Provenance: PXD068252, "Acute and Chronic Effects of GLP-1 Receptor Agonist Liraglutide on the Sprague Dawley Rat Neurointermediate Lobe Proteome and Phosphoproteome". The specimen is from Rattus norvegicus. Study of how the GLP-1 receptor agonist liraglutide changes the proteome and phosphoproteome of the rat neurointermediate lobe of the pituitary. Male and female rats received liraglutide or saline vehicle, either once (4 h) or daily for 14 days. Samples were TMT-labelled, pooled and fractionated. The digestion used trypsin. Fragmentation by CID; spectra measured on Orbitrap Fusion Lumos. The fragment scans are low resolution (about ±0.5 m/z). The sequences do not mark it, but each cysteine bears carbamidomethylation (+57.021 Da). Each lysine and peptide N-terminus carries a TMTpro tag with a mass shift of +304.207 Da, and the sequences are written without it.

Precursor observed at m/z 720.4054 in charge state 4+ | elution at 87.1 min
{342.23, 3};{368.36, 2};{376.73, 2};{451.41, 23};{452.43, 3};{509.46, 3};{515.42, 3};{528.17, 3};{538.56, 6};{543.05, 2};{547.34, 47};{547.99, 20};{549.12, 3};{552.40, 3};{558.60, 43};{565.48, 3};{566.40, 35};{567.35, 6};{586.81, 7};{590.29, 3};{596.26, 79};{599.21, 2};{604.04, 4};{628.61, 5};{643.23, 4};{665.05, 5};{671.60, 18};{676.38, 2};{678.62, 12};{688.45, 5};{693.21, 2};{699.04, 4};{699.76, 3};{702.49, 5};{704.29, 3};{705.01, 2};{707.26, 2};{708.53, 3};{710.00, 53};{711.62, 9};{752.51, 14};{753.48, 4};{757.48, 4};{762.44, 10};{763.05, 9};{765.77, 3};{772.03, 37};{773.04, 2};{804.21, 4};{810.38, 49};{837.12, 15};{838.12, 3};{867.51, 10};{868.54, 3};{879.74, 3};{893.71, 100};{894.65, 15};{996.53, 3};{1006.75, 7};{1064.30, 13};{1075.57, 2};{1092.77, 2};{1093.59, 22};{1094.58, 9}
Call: IKPHLMSQELPEDWDK
Posterior probability: 99%
Close rivals: -
Modified residues: only the fixed ones; Chemical formula: C112[13C]21H211N25[15N]6O36S; Theoretical neutral mass: 2877.5880 Da; Precursor error: +1.5 ppm; Explained intensity: 73%; Bond coverage: 8 of 15; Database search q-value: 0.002; Organism: Rattus norvegicus; Observed mass: 2877.592 Da; Residues the ladder does not order: I1-S7, Q8-E9
Peak annotations: 451.41 = y1; 452.43 = y1 13C; 547.34 = y6++; 558.60 = b9+++; 566.40 = y2; 567.35 = y2 13C; 596.26 = b10+++; 708.53 = b7++; 710.00 = b13+++; 752.51 = y3; 753.48 = y3 13C; 772.03 = b14+++; 810.38 = b15+++; 837.12 = b9++; 867.51 = y4; 868.54 = y4 13C; 893.71 = b10++; 996.53 = y5; 1064.30 = b13++; 1075.57 = y6-H2O; 1093.59 = y6; 1094.58 = y6 13C